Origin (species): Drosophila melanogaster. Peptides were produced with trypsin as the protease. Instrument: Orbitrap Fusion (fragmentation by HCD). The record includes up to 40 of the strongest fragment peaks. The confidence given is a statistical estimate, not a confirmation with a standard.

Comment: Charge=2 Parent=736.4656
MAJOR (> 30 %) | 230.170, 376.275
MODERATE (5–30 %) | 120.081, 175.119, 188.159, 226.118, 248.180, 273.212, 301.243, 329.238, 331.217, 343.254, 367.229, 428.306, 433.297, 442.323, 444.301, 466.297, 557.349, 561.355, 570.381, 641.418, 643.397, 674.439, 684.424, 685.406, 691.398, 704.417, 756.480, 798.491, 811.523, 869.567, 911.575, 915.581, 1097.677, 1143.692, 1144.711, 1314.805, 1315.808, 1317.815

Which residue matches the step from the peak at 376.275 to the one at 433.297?
The observed gap, 57.022, agrees with the residue mass of glycine (G), 57.021.

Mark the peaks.
376.275 = y1 +K(+229.16) | 433.297 = y2 +G | 561.355 = y4 +GA | 674.439 = y5 +L | 915.581 = y7 +QI | 1143.692 = y9 +LD | 329.238 = b1 +(+229.16)-V | 442.323 = b2 +L | 557.349 = b3 +D | 685.406 = b4 +Q | 798.491 = b5 +I | 911.575 = b6 +L | 301.243 = a1 | 230.170 = tag ion

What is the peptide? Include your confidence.
* (+229.16)-VLDQILGAGK(+229.16), probability 99%